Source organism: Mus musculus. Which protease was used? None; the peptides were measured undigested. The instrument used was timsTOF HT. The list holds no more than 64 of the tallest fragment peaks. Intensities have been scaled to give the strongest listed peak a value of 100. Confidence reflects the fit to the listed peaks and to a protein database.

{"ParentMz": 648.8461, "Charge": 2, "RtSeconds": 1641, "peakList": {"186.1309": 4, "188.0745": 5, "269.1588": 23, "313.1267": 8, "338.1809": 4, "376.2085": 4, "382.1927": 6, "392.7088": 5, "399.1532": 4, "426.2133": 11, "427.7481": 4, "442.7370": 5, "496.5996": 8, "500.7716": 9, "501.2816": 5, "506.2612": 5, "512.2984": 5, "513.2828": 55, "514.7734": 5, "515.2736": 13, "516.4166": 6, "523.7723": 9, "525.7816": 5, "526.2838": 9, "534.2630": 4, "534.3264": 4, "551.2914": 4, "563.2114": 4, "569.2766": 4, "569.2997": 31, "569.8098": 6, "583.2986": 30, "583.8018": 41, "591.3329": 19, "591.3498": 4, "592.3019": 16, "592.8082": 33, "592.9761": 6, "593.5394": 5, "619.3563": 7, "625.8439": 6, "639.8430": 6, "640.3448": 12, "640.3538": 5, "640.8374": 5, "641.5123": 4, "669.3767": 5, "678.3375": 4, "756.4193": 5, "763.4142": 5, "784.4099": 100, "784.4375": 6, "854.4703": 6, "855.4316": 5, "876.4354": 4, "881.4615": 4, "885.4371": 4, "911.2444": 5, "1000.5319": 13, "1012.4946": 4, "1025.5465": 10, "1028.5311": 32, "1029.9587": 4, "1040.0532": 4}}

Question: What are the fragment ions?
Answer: 269.1588 y2; 513.2828 y4; 1025.5465 y8; 591.3329 y9 2+; 534.2630 b4; 784.4099 b6; 392.7088 b6 2+; 881.4615 b7; 1028.5311 b8; 514.7734 b8 2+; 583.2986 b9 2+; 506.2612 b8-NH3 2+; 756.4193 a6; 1000.5319 a8; 639.8430 precursor-H2O 2+; 583.8018 b9 2+ iso1

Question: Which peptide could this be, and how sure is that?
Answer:
- DRVYIHPFHL 99%

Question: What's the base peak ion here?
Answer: At m/z 784.4099: b6, corresponding to the first 6 residues (DRVYIH), charge 1+.

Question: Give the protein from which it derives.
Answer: Angiotensinogen (Agt, P11859), residues 25 to 34.